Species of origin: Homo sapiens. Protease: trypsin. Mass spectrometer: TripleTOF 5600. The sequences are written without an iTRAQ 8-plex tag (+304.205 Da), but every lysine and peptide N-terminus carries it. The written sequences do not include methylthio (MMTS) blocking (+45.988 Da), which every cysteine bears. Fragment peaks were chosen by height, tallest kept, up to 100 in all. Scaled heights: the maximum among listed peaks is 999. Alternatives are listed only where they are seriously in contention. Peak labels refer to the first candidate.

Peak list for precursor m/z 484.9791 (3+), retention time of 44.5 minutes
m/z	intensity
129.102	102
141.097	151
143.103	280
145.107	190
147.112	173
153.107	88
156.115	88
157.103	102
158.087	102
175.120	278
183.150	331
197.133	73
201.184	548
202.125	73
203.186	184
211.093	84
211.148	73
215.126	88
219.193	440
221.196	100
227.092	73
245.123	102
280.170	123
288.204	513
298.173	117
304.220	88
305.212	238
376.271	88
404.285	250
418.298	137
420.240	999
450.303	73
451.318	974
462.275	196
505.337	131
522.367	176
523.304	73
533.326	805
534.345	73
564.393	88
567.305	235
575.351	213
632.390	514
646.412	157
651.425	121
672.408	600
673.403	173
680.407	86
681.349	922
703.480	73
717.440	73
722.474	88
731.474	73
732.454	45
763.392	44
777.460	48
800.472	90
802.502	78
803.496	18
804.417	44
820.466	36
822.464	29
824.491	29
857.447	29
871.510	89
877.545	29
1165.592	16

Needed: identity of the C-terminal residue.
It is lysine (K).

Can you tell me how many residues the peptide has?
8 residues.

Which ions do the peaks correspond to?
451.318 y1, 533.326 b2, 632.390 b3, 404.285 b1, 305.212 intact tag, 505.337 a2, 651.425 y3, 871.510 b6-18, 564.393 y2, 722.474 y4, 802.502 b5, 731.474 b4

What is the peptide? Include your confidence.
VEVVASLK
Est. probability: 99%